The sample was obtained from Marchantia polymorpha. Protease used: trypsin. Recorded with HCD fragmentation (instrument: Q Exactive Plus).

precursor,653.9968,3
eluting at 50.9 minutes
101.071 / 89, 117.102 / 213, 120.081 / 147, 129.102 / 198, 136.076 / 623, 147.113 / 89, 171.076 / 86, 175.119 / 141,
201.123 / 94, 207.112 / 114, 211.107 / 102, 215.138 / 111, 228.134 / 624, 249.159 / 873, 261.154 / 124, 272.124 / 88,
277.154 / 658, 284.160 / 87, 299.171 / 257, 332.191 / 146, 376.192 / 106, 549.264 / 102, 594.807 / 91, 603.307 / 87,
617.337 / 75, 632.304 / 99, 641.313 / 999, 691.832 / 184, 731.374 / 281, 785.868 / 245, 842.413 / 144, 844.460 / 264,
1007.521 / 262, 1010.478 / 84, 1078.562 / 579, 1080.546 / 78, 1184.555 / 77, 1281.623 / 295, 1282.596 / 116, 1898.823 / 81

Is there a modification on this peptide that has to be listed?
Yes - deamidation on N15.

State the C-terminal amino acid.
K, that is, lysine.

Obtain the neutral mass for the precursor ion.
1958.969 Da, from (m/z − 1.00728) × 3.

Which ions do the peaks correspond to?
  129.102 y1-H2O
  136.076 imm. Y
  147.113 y1
  201.123 internal LS
  228.134 internal GVA
  249.159 a2
  261.154 y3
  272.124 internal PSS
  277.154 b2
  332.191 y4
  549.264 y13++
  603.307 y7
  632.304 y15-H2O++
  641.313 y15++
  691.832 y16++
  785.868 y18++
  842.413 y19++
  1184.555 y14
  1281.623 y15

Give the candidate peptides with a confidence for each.
IYLSTTPSSGGGHVN(deam)GVAGGK 95%

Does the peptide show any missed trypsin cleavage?
No missed sites.

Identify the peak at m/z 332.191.
The m/z 332.191 peak is y4, meaning the last 4 residues (AGGK), charge 1+.

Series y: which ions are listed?
y1, y3, y4, y7, y13, y14, y15, y16, y18 and y19.